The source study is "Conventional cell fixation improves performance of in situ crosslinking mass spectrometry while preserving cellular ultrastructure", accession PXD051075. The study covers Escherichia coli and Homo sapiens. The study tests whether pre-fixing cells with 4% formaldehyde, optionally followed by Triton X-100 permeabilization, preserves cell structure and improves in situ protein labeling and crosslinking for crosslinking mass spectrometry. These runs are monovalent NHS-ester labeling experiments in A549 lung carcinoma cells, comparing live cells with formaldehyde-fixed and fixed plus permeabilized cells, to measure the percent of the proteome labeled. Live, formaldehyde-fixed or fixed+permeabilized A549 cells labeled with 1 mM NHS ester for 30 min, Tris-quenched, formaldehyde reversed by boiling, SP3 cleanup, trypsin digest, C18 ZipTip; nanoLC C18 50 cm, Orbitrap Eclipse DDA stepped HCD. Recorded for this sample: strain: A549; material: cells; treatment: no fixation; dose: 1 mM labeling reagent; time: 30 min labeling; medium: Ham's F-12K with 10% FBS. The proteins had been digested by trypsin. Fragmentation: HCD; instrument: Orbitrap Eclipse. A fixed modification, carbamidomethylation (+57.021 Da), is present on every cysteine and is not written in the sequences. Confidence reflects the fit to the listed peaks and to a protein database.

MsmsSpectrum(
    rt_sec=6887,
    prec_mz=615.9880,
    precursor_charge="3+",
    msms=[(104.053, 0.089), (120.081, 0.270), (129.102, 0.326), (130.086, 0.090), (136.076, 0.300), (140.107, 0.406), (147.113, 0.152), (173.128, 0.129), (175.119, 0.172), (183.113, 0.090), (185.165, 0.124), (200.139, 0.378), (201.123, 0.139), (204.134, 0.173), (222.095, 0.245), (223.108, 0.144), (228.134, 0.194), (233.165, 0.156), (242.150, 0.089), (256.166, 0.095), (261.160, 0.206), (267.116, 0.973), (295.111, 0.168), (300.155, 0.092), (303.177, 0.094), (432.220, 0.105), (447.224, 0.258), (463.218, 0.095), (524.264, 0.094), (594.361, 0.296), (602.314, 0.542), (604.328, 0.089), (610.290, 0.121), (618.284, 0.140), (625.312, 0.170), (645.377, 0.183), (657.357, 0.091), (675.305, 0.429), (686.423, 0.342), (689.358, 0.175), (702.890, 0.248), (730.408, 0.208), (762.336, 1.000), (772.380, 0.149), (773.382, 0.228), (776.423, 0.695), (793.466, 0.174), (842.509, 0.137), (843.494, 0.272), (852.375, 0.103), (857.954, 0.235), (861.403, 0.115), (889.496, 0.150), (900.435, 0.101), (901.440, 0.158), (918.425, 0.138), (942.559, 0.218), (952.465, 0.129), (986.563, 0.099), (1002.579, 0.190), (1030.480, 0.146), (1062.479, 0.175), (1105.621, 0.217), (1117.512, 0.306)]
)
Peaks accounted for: 147.113 y1, 204.134 y2, 602.314 y6, 730.408 y7, 843.494 y8, 942.559 y9, 1105.621 y10, 645.377 y11++, 702.890 y12++, 776.423 y13++, 857.954 y14++, 295.111 b2, 129.102 y1-H2O, 130.086 y1-NH3, 267.116 a2, 447.224 internal-FDK(+56.03), 463.218 internal-DK(+56.03)Y, 610.290 internal-YFDK(+56.03), 104.053 Imm-M, 120.081 Imm-F, 136.076 Imm-Y
Putative IDs:
1. MYFDK(+56.03)YVLKPATEGK, probability 90%
Modifications: propionylation on K5 | Monoisotopic mass: 1844.9383 Da | Share of listed intensity explained: 42% | Bond coverage: 11 of 14 | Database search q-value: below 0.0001 | Protein match: ATPase family AAA domain-containing protein 3A (ATAD3A, Q9NVI7) | Residues: 487-501 | Species: Homo sapiens | Observed mass: 1844.942 Da